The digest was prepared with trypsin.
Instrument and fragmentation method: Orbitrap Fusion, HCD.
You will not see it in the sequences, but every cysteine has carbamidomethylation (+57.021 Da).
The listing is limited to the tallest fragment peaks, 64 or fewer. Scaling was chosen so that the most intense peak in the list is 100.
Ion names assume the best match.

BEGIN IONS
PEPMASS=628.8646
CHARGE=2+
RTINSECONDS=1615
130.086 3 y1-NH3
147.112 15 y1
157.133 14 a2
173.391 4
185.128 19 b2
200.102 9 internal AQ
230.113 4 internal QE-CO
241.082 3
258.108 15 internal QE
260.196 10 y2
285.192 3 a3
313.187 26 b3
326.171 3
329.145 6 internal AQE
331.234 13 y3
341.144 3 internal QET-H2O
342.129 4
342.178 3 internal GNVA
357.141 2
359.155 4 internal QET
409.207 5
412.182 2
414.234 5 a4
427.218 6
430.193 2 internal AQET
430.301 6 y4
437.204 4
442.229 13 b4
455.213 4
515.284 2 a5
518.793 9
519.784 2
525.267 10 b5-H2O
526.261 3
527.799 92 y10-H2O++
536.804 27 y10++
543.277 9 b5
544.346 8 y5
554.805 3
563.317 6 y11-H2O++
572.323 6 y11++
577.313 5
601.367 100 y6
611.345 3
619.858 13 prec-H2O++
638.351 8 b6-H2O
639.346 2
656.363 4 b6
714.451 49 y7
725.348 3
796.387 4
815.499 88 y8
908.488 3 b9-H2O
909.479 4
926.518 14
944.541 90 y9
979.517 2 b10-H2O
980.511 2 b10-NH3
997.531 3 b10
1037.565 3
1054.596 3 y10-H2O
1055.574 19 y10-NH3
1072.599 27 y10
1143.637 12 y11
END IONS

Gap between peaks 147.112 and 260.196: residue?
A residue mass of 113.084, that of leucine or isoleucine (L/I), matches the observed gap of 113.084.

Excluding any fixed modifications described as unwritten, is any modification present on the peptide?
No modification to report.

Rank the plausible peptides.
  LAQETIGNVAIK	99%

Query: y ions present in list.
y1, y2, y3, y4, y5, y6, y7, y8, y9, y10 and y11.

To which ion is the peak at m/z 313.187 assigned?
The peak at m/z 313.187 is b3: the first 3 residues (LAQ), charge 1+.

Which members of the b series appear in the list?
b2, b3, b4, b5, b6 and b10.

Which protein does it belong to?
Large ribosomal subunit assembly factor BipA (typA, A0A0D8FY38), residues 335 to 346.